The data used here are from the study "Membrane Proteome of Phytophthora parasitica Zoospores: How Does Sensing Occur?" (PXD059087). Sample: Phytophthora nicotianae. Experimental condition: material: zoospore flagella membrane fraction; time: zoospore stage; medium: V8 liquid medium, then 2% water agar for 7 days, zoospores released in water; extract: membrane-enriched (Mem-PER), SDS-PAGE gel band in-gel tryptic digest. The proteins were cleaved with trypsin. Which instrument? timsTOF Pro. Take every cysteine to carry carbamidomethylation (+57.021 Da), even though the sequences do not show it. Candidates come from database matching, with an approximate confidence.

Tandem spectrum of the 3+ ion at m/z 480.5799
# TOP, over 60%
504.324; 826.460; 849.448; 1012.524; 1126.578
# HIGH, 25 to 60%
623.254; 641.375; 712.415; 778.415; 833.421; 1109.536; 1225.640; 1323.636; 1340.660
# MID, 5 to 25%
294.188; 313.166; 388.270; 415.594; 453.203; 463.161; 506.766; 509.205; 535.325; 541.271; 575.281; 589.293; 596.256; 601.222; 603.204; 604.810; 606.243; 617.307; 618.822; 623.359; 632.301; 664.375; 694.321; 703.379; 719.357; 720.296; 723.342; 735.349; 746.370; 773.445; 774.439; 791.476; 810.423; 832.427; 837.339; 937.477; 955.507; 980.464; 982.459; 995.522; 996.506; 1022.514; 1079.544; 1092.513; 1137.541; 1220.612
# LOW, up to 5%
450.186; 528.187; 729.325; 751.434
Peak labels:
- y4, 504.324
- y9^2, 506.766
- y11-NH3^2, 604.810
- y5, 641.375
- y6, 712.415
- y7, 826.460
- y8-H2O, 937.477
- y8, 955.507
- y9, 1012.524
- y10-NH3, 1109.536
- y10, 1126.578
- y11, 1225.640
- y12-NH3, 1323.636
- y12, 1340.660
Rank 1: VDVNGENAHPLFK, 99%
Theoretical neutral mass: 1438.7205 Da
Precursor mass error: -1.8 ppm
Cleavages seen: 9 of 12
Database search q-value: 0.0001